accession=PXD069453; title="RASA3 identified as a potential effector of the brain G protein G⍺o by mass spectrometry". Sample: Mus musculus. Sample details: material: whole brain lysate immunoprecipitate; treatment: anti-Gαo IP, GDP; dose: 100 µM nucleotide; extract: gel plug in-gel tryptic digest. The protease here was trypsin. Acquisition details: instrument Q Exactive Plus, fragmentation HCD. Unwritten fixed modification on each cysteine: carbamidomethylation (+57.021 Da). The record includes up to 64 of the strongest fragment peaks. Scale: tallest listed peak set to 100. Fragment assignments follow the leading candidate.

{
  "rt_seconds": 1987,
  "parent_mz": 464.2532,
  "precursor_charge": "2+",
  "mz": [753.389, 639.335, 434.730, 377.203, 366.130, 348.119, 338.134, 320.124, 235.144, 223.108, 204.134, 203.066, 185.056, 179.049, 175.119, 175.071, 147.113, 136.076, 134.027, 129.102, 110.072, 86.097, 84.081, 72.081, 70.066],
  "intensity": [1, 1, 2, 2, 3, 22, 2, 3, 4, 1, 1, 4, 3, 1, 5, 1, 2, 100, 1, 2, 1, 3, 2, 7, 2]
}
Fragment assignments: no assignments
Ranked matches: unidentified
Observed mass: 926.492 Da